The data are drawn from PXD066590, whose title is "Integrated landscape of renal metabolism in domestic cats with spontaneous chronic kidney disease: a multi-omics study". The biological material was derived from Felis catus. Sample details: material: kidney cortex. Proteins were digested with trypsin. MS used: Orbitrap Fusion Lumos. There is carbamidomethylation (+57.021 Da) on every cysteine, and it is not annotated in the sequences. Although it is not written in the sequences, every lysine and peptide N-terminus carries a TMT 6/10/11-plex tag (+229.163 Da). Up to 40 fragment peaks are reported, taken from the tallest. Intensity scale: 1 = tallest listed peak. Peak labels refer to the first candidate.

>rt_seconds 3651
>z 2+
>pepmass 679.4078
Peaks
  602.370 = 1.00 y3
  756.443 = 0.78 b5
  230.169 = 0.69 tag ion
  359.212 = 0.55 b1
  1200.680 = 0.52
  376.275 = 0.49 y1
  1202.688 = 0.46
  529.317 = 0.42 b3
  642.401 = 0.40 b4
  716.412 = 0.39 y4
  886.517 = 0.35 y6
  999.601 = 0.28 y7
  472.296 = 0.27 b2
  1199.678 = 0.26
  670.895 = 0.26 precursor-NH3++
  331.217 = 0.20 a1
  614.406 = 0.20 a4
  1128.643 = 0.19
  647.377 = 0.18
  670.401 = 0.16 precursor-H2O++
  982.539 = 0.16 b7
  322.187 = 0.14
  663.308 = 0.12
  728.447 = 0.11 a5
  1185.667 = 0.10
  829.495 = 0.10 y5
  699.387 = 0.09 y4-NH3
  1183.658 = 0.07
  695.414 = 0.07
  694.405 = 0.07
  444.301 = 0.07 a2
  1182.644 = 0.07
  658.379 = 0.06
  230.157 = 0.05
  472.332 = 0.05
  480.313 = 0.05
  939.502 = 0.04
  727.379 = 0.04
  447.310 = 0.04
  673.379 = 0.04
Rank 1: ELGLNPEK, probability 0.99
Modified residues: only the fixed ones | Matched intensity: 72% | Bond coverage: 6 of 7 | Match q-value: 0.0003 | Protein match: Acetyl-CoA acetyltransferase 2 (HMGCLL1, A0ABI7Z4M2) | Location: 453-460 | Precursor neutral mass: 1356.801 Da